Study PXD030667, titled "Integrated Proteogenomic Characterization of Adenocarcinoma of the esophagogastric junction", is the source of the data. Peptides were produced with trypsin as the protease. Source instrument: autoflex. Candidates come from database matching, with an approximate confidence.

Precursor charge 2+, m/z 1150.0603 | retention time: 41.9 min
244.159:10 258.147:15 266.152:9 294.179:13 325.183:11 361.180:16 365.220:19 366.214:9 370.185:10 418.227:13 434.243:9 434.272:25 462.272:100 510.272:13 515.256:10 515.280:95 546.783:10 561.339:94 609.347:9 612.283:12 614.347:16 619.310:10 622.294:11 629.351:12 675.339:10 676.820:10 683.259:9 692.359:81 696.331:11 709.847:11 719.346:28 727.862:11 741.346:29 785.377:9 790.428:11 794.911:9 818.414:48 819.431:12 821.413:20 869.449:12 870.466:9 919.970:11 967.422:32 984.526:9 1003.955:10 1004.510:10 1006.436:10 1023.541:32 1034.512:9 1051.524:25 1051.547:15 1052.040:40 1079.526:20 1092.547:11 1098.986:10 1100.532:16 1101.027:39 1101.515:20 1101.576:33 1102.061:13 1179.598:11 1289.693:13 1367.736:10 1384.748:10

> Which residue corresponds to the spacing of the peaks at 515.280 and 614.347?
Gap: 99.067 | Match: valine (V) | Residue mass: 99.068

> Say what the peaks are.
mz,ion
294.179,b3
365.220,b4
418.227,y4
434.272,a5
462.272,b5
515.280,y5
546.783,y12-H3PO4++
561.339,b6
614.347,y6
622.294,internal PAPVPC[Carbamidomethyl]
692.359,y15-H3PO4++
741.346,y15++
790.428,a8
818.414,b8
1023.541,y11
1051.547,y22-H3PO4++
1092.547,y12-H3PO4
1100.532,y22++
1101.027,y22++ isotope

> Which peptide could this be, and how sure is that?
VPPAPVPC[Carbamidomethyl]PPPS[Phospho]PGPSAVPSSPK [high, 98%]